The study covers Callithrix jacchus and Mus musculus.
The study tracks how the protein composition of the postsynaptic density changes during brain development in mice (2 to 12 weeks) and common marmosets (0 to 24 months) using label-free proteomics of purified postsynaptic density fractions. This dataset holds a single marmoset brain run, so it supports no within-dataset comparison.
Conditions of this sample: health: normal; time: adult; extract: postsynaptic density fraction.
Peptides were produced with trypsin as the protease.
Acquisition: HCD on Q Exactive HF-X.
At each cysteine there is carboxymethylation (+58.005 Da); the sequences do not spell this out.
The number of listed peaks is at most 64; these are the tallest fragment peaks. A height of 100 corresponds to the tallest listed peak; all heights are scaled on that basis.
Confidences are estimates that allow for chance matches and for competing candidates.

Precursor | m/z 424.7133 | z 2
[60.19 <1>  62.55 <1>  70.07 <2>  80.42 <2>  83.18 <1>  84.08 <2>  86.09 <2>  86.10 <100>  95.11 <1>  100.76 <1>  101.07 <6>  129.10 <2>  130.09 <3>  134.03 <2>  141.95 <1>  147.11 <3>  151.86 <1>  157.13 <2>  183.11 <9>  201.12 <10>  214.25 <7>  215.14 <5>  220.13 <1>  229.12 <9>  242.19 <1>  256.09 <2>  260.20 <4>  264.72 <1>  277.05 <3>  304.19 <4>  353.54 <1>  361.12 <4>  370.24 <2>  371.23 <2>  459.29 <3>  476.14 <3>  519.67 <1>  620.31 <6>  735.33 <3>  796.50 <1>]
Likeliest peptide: LDCAQLK
Assignment confidence: confident
Mods: only the fixed ones | Calculated monoisotopic mass: 847.4110 Da | Error: +1.3 ppm | Bonds covered: 5 of 6 | Measured neutral mass: 847.412 Da
Peak labels:
[60.19 <1> [n/a]  62.55 <1> [n/a]  70.07 <2> [n/a]  80.42 <2> [n/a]  83.18 <1> [n/a]  84.08 <2> [immonium K-17]  86.09 <2> [n/a]  86.10 <100> [immonium L/I]  95.11 <1> [n/a]  100.76 <1> [n/a]  101.07 <6> [immonium Q]  129.10 <2> [y1-18]  130.09 <3> [y1-17]  134.03 <2> [n/a]  141.95 <1> [n/a]  147.11 <3> [y1]  151.86 <1> [n/a]  157.13 <2> [n/a]  183.11 <9> [n/a]  201.12 <10> [a2]  214.25 <7> [n/a]  215.14 <5> [n/a]  220.13 <1> [n/a]  229.12 <9> [b2]  242.19 <1> [y2-18]  256.09 <2> [n/a]  260.20 <4> [y2]  264.72 <1> [n/a]  277.05 <3> [int(DC)]  304.19 <4> [n/a]  353.54 <1> [n/a]  361.12 <4> [int(CAQ)]  370.24 <2> [y3-18]  371.23 <2> [y3-17]  459.29 <3> [y4]  476.14 <3> [int(DCAQ)]  519.67 <1> [n/a]  620.31 <6> [y5]  735.33 <3> [y6]  796.50 <1> [n/a]]